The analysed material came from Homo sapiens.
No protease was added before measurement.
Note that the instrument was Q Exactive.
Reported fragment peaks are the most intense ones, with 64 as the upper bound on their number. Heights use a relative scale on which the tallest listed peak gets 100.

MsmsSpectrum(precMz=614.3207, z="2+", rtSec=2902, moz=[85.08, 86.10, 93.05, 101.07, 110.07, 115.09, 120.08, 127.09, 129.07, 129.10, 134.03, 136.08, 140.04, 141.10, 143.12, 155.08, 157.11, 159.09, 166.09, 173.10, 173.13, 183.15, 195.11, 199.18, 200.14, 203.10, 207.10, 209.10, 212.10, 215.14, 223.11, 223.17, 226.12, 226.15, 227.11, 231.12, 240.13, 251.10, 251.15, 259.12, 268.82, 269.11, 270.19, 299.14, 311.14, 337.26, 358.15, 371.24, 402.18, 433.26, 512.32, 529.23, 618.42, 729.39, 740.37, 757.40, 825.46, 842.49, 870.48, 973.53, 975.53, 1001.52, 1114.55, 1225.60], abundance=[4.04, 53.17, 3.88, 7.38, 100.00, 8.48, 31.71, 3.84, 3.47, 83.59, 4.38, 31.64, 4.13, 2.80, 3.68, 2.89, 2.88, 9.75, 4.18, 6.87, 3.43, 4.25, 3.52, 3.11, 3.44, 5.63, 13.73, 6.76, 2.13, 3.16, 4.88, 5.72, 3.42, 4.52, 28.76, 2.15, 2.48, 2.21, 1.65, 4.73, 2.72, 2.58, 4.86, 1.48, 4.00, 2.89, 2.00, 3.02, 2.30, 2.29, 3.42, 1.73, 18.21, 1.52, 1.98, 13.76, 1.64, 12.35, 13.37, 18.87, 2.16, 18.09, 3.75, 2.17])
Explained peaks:
227.11	y2 +HA
358.15	y3 +M
270.19	b2 +RL
512.32	b4 +LE
757.40	b6 +MN
870.48	b7 +L
1001.52	b8 +M
209.10	y2-H2O
740.37	b6-NH3
842.49	a7
973.53	a8
86.10	immonium L/I
110.07	immonium H
Peptide: RLLEMNLMHA
Confidence: 99%
Elemental formula: C52H90N16O14S2
Precursor error: +0.4 ppm
Matched intensity: 44%
Backbone bonds with an ion: 5 of 9
From protein: Clathrin heavy chain 1 (CLTC, Q00610)
Protein positions: 583-592
Species: Homo sapiens
Measured neutral mass: 1226.627 Da
Order not shown by the fragments: R1-L2, L3-E4, M5-N6, H9-A10